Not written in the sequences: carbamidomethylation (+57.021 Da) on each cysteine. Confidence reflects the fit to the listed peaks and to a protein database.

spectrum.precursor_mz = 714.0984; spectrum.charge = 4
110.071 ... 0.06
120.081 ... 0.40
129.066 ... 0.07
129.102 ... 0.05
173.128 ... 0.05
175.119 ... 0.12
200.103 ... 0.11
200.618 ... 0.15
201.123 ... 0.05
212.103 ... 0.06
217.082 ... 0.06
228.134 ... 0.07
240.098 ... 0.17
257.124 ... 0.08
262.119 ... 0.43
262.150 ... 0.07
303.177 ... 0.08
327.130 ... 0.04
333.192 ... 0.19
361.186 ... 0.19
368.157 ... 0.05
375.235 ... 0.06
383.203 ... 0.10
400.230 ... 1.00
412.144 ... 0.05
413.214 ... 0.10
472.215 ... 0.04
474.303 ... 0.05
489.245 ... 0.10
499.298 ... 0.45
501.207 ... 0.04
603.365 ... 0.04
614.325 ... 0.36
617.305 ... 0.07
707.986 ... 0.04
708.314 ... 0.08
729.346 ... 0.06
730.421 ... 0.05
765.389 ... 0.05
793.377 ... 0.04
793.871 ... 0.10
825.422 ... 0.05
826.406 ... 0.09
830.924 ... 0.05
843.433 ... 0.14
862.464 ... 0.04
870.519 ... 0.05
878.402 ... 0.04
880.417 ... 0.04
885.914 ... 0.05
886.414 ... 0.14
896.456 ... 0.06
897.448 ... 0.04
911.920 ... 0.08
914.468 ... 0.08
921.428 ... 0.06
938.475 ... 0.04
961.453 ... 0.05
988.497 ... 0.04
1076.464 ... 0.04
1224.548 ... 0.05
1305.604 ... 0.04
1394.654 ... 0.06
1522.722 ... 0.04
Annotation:
mz,ion
110.071,immonium H
120.081,immonium F
129.066,internal GA
173.128,internal VT-CO
175.119,y1
200.103,internal AQ
200.618,y4++
201.123,internal VT
217.082,internal TD
228.134,internal VQ
257.124,internal QQ
262.119,b3
303.177,y3
333.192,a4
361.186,b4
383.203,y4-NH3
400.230,y4
413.214,y8-H2O++
472.215,b5-NH3
489.245,b5
499.298,y5
614.325,y6
617.305,b6
825.422,y8-H2O
826.406,y8-NH3
830.924,y17-H2O++
843.433,y8
896.456,y9-H2O
897.448,y9-NH3
911.920,b19-H2O++
914.468,y9
988.497,y20-H2O++
1076.464,b11
Proposed sequence: GGFVQQGDATDVAAEHGVTVAQTDVPGAR - 0.90
Elemental formula: C120H189N37O44 | Calculated monoisotopic mass: 2852.3689 Da | Mass error: -1.5 ppm | Explained intensity: 74% | Bond coverage: 12 of 28 | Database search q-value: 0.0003 | Order taken from the database: G1-F3, G7-D11, V12-V20, Q22-T23, G27-A28

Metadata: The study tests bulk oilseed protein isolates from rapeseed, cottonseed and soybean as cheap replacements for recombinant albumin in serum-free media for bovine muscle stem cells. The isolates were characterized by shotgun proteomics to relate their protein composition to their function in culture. Recorded for this sample: organism: Brassica napus; material: rapeseed protein isolate; extract: alkaline extraction, acid precipitation, soluble at pH 7.2, ultrafiltration 3 kDa. The protein sample was treated with trypsin for digestion. How were the spectra acquired? On Orbitrap Exploris 480, using HCD.